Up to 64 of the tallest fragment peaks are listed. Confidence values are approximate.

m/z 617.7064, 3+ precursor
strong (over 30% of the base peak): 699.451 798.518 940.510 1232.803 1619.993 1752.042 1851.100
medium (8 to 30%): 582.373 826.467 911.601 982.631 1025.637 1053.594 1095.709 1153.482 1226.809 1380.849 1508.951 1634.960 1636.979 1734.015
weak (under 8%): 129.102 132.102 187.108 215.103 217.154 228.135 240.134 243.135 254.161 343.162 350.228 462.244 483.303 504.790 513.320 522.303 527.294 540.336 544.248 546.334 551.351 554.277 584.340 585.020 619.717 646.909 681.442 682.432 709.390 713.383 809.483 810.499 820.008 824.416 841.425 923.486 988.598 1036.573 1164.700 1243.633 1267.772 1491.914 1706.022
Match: VDQKLELNIVPRTKVV
ID confidence: 99%
Competing matches: nothing close
Calculated mass: 1850.0989 Da | Mass error: -0.8 ppm | Intensity explained: 68% | Cleavages seen: 12 of 15 | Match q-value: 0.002 | Protein match: Phosphatidylinositol 4-kinase type 2-alpha (PI4K2A, Q9BTU6) | Location: 199-214 | Species: Homo sapiens | Stretches of unproven order: P11-K14
Fragment matches: 187.108 -> a2, 215.103 -> b2, 217.154 -> y2, 228.135 -> internal-LN, 243.135 -> internal-LE, 254.161 -> internal-PR, 343.162 -> b3, 350.228 -> y6++, 462.244 -> b8-NH3++, 483.303 -> internal-PRTK, 513.320 -> y9++, 527.294 -> b9++, 582.373 -> internal-PRTKV, 584.340 -> b5, 681.442 -> y6-H2O, 682.432 -> y6-NH3, 699.451 -> y6, 713.383 -> b6, 798.518 -> y7, 810.499 -> y14-NH3++, 826.467 -> b7, 911.601 -> y8, 923.486 -> b8-NH3, 940.510 -> b8, 1025.637 -> y9, 1036.573 -> b9-NH3, 1053.594 -> b9, 1267.772 -> y11, 1380.849 -> y12, 1491.914 -> y13-NH3, 1508.951 -> y13, 1619.993 -> y14-NH3, 1634.960 -> b14, 1706.022 -> a15, 1734.015 -> b15, 1752.042 -> y15, 1851.100 -> parent

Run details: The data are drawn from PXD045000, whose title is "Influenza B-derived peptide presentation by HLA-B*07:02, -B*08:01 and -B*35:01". The biological material was derived from Homo sapiens. Conditions of this sample: strain: C1R.B*07:02; material: B-lymphoblastoid cells; genotype: transfected with HLA-B*07:02; treatment: uninfected; extract: HLA class I peptides immunopurified with W6/32 antibody; fraction: pool 1. These peptides were analyzed without prior protease digestion. MS instrument: Q Exactive.